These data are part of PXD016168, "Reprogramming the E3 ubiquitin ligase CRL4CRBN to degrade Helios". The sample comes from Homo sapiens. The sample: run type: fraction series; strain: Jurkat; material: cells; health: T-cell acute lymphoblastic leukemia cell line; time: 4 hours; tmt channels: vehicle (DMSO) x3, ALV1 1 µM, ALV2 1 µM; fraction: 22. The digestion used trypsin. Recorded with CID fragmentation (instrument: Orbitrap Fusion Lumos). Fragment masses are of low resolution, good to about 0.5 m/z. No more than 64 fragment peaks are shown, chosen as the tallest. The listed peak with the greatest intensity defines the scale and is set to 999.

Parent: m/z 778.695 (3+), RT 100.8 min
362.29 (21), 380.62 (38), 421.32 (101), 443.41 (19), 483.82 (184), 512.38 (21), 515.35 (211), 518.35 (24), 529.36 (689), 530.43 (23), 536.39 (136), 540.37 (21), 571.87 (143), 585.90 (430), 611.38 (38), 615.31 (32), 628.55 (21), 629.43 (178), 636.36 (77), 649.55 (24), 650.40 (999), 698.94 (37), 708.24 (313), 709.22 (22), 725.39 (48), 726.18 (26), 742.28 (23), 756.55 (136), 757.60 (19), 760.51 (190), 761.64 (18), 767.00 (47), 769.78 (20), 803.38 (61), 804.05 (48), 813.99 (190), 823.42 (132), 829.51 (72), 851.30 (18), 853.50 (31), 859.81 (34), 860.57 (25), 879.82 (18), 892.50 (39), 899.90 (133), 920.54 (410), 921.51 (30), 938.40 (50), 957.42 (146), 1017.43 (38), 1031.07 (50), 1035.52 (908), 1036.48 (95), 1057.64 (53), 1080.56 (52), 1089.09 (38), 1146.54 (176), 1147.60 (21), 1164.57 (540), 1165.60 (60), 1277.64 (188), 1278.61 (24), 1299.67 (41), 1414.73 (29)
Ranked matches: {"[TMT6plex]-AAASVMC[Carbamidomethyl]HIEPDDGDDFVR": "99%"}
Chemical formula: C95[13C]4H153N26[15N]O34S2
Matched intensity: 82%
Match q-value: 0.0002
Organism: Homo sapiens
Neutral mass: 2333.063 Da
Stretches of unproven order: A1-A3, G14-D15
Fragment ions: 421.32 (y3) | 536.39 (y4) | 823.42 (y7) | 938.40 (y8) | 1035.52 (y9) | 1164.57 (y10) | 1277.64 (y11) | 1414.73 (y12) | 853.50 (y14^2) | 443.41 (b3) | 530.43 (b4) | 629.43 (b5) | 760.51 (b6) | 920.54 (b7) | 1057.64 (b8) | 529.36 (b8^2) | 585.90 (b9^2) | 1299.67 (b10) | 650.40 (b10^2) | 756.55 (b12^2) | 813.99 (b13^2) | 899.90 (b15^2) | 957.42 (b16^2) | 1031.07 (b17^2) | 1080.56 (b18^2) | 1146.54 (y10-H2O) | 512.38 (b4-H2O) | 611.38 (b5-H2O) | 892.50 (a7) | 708.24 (y12^2 or y6) | 761.64 (b6+i) | 1036.48 (y9+i) | 1147.60 (y10-H2O+i) | 1165.60 (y10+i) | 1278.61 (y11+i)